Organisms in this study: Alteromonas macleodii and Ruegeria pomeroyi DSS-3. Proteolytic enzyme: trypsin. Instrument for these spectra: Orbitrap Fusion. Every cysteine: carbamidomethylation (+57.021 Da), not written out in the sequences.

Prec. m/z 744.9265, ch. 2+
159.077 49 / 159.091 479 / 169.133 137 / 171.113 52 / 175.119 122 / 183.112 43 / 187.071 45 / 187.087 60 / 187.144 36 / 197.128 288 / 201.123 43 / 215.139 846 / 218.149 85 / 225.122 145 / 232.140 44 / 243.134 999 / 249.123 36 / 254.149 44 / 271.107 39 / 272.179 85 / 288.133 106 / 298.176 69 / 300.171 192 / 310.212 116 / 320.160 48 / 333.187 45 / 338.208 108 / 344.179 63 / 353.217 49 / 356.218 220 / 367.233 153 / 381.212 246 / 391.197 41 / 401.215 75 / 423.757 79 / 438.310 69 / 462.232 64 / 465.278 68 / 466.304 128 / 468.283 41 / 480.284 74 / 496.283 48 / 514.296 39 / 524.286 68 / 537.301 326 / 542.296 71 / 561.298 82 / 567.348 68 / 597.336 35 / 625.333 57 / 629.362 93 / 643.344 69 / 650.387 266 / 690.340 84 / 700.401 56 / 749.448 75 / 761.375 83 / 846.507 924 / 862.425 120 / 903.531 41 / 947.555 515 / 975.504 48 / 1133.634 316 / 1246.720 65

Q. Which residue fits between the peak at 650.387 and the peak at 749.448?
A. For a gap of 99.061, the match is valine (V), with residue mass 99.068.

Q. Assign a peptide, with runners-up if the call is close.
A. ELLWTPVIGVYAK
Confidence in the match: 99%
Could also be: -

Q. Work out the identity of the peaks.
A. 218.149 y_2; 381.212 y_3; 480.284 y_4; 537.301 y_5; 650.387 y_6; 749.448 y_7; 846.507 y_8; 423.757 y_8(2+); 947.555 y_9; 1133.634 y_10; 1246.720 y_11; 243.134 b_2; 356.218 b_3; 542.296 b_4; 643.344 b_5; 201.123 y_2-NH3; 465.278 y_9-H2O(2+); 225.122 b_2-H2O; 338.208 b_3-H2O; 524.286 b_4-H2O; 625.333 b_5-H2O; 215.139 a_2; 169.133 internal-PV-CO; 171.113 internal-IG; 197.128 internal-PV; 288.133 internal-WT; 298.176 internal-TPV; 300.171 internal-LW; 310.212 internal-PVI; 320.160 internal-GVY; 367.233 internal-PVIG; 391.197 internal-GVYA; 401.215 internal-LWT; 466.304 internal-PVIGV; 629.362 internal-PVIGVY; 159.091 imm. W

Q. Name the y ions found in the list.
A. y2, y3, y4, y5, y6, y7, y8, y9, y10 and y11.

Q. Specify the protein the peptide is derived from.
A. Acyltransferase family protein (SPO0339, Q5LXD2, Ruegeria pomeroyi), residues 100 to 112.

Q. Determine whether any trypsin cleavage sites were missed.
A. None present.